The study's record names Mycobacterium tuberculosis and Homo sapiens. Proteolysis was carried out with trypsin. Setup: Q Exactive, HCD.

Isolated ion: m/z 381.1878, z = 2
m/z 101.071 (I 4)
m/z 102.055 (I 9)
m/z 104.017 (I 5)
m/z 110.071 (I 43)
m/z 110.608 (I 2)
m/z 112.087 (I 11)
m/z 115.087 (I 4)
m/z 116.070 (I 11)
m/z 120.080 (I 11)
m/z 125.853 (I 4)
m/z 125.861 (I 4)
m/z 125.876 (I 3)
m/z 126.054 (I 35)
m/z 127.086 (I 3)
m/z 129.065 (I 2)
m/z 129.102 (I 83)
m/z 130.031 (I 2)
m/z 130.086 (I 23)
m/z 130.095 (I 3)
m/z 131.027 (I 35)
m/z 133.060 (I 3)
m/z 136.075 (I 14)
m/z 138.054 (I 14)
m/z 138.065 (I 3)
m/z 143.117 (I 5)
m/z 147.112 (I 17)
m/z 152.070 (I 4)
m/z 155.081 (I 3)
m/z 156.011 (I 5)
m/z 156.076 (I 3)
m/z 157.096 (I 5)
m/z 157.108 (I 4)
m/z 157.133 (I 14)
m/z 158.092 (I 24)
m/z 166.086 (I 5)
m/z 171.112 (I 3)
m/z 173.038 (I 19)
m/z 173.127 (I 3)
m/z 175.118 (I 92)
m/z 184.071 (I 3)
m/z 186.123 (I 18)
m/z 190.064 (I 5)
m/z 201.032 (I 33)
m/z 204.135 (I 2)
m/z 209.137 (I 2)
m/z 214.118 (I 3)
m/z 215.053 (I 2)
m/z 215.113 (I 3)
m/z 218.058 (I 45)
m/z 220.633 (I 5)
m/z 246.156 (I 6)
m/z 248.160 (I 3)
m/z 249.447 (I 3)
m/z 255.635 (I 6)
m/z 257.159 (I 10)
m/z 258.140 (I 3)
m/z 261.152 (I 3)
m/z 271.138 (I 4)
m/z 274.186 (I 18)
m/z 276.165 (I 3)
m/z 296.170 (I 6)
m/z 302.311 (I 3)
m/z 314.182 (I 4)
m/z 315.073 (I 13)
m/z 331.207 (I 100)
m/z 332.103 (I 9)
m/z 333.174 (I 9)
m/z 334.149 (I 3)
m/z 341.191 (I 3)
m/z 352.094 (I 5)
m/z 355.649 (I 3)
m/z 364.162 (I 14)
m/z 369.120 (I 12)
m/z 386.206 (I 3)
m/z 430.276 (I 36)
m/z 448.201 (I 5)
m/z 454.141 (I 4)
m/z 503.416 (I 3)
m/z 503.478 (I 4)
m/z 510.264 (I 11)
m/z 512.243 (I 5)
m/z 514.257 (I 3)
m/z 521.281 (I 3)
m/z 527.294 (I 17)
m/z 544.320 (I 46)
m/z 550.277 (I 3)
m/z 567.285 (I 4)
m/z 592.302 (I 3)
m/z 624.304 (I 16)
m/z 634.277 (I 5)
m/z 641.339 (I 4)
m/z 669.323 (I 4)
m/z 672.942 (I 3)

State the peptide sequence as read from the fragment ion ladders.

The precursor appears at m/z 381.1878 with charge 2+; its neutral mass is 760.361 Da.

The y ladder begins at 19.018 (water plus a proton) and is read from the C-terminus:
y1 175.118: +156.100 = R
y2 274.186: +99.068 = V
y3 331.207: +57.021 = G
y4 430.276: +99.069 = V
y5 544.320: +114.044 = N
Last y ion to MH+: 217.05 = possibly C + N

b-ion ladder, read starting at the N-terminus, from a single proton (1.007):
b2 218.058: +217.051 = possibly C + N
b3 332.103: +114.045 = N

These steps get as far as <gap 217.051>NVGVR, leaving the gaps open.

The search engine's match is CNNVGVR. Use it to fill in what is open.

- CN: calculated 217.052, observed 217.051
Calculated mass 760.365 Da; observed 760.361 Da.

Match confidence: almost certain, 98%
What each peak is:
| m/z | ion |
|---|---|
| 175.118 | y1 |
| 274.186 | y2 |
| 331.207 | y3 |
| 430.276 | y4 |
| 544.320 | y5 |
| 218.058 | b2 |
| 332.103 | b3 |
| 157.108 | y1-18 |
| 158.092 | y1-17 |
| 257.159 | y2-17 |
| 314.182 | y3-17 |
| 527.294 | y5-17 |
| 641.339 | y6-17 |
| 201.032 | b2-17 |
| 315.073 | b3-17 |
| 190.064 | a2 |
| 129.102 | internal-VG-28 |
| 157.096 | internal-VG |
| 186.123 | internal-NV-28 |
| 214.118 | internal-NV |
| 271.138 | internal-NVG |
| 112.087 | Imm-R-17 |